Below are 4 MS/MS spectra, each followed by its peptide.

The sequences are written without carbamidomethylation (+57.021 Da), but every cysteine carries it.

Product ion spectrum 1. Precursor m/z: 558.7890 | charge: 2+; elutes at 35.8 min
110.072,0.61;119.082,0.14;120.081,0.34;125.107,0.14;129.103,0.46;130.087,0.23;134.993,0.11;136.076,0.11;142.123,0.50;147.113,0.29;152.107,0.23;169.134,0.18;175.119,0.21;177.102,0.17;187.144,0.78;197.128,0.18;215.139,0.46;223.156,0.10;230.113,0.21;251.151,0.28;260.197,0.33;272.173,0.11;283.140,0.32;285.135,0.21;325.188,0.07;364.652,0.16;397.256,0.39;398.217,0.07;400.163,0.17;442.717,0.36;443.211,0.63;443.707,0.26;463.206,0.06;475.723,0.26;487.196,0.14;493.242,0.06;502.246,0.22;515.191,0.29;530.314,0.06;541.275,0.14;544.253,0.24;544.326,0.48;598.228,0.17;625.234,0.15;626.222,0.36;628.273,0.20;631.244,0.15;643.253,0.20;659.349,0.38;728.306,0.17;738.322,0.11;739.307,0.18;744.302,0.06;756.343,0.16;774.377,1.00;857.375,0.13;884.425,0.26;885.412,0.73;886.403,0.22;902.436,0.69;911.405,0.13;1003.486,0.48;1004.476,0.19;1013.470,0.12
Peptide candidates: {"LTQDDFHLK": "almost certain"}
PTMs: none | Share of listed intensity explained: 64%
Assigned peaks:
immonium H	110.072
immonium F	120.081
y1-H2O	129.103
y1-NH3	130.087
y1	147.113
a2	187.144
b2-H2O	197.128
b2	215.139
int HL-CO	223.156
int TQ	230.113
int HL	251.151
y2	260.197
int FH	285.135
b3-H2O	325.188
y3	397.256
int FHL	398.217
int DFH	400.163
y7-H2O++	442.717
y7-NH3++	443.211
y8-H2O++	493.242
y8++	502.246
int DDFH	515.191
y4	544.326
y5	659.349
y6	774.377
b7	857.375
y7-H2O	884.425
y7-NH3	885.412
y7	902.436
y8	1003.486

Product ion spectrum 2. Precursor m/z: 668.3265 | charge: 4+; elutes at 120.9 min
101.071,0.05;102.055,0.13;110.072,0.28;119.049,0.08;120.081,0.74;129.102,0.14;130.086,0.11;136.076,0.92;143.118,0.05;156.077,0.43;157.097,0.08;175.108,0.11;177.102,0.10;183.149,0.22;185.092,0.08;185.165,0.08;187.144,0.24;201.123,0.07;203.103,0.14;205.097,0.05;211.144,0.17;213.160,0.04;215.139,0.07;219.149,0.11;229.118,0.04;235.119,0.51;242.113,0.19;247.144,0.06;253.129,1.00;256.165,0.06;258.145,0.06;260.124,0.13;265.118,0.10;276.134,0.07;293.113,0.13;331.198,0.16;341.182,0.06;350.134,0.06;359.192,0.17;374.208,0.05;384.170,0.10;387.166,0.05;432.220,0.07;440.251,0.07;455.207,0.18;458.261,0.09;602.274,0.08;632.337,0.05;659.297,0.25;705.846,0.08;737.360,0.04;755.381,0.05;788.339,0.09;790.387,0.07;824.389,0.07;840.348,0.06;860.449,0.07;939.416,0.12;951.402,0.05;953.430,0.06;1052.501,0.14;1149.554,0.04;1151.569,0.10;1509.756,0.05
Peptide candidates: {"TTGVVLDSGDGVTHAVPIYEGFAMPH": "almost certain"}
PTMs: none | Share of listed intensity explained: 83%
Assigned peaks:
immonium E	102.055
immonium H	110.072
immonium F	120.081
int GV-CO	129.102
immonium Y	136.076
y1	156.077
int GV	157.097
a2	175.108
int GF-CO	177.102
int PI-CO	183.149
b2-H2O	185.092
int VL-CO	185.165
int VT	201.123
b2	203.103
int GF	205.097
int PI	211.144
int VL	213.160
int LD	229.118
y2-H2O	235.119
b3-H2O	242.113
y2	253.129
int GVV	256.165
int TGV	258.145
b3	260.124
int YE-CO	265.118
int GFA	276.134
int YE	293.113
a4	331.198
b4-H2O	341.182
int YEG	350.134
b4	359.192
int PIY	374.208
y3	384.170
b5-H2O	440.251
y4	455.207
b5	458.261
y5	602.274
y6	659.297
b15++	705.846
b16++	755.381
y7	788.339
b18++	860.449
y8	951.402
b16	1509.756

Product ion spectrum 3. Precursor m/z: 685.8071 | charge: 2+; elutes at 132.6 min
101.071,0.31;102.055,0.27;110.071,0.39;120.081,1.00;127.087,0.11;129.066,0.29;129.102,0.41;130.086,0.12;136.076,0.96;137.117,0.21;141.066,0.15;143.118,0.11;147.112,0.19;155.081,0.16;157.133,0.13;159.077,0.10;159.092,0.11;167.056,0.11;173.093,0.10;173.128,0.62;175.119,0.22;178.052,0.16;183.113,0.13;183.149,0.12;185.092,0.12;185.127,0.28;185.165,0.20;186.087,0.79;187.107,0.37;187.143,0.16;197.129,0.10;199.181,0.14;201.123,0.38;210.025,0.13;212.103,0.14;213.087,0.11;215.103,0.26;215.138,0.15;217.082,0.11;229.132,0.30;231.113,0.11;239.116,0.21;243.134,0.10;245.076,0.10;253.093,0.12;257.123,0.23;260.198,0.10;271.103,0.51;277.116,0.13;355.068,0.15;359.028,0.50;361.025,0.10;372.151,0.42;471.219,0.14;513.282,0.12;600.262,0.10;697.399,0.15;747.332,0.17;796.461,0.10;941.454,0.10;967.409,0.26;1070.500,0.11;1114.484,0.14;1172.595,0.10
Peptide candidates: {"GAGAFGYFEVTHD": "almost certain"}
PTMs: none | Share of listed intensity explained: 52%
Assigned peaks:
a2	101.071
immonium E	102.055
immonium H	110.071
immonium F	120.081
b2	129.066
immonium Y	136.076
int VT-CO	173.128
int VT-H2O	183.113
b3	186.087
int VT	201.123
b4-H2O	239.116
y2-H2O	253.093
b4	257.123
y2	271.103
int FE	277.116
y3	372.151
y4	471.219
y5	600.262
y6	747.332
y8	967.409
y9	1114.484

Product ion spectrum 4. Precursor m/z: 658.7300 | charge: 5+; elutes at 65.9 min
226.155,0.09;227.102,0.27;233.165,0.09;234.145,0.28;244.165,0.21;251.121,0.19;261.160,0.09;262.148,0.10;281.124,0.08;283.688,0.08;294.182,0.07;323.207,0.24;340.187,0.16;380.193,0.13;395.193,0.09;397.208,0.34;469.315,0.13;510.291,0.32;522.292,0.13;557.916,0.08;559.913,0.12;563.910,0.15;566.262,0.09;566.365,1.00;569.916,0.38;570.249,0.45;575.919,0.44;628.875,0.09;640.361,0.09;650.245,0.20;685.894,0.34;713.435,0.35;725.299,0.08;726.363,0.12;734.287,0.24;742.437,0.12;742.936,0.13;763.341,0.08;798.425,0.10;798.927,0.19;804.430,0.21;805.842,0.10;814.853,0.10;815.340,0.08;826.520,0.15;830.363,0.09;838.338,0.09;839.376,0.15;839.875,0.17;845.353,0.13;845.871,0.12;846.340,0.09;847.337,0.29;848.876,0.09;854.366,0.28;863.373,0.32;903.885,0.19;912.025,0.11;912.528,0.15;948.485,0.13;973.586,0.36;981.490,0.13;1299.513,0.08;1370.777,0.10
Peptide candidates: {"[Acetyl]-CDKTHTCPPCPAPELLGGPSVFLFPPKPK": "highly likely"}
PTMs: acetylation on the N-terminus | Share of listed intensity explained: 46%
Assigned peaks:
y2-H2O	226.155
y2	244.165
y5++	283.688
int PPK	323.207
int PEL	340.187
int PAPE	395.193
y4	469.315
int PELLG	510.291
y5	566.365
y11++	628.875
b10++	650.245
y13++	685.894
y6	713.435
b12-H2O++	725.299
b12++	734.287
y14++	742.437
y14++ 13C	742.936
y7	826.520
b14-H2O++	838.338
b14++	847.337
b15++	903.885
y17++	912.025
y17++ 13C	912.528
y8	973.586
b10	1299.513
y13	1370.777

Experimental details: Species of origin: Homo sapiens. The technique used to fragment the peptides was HCD.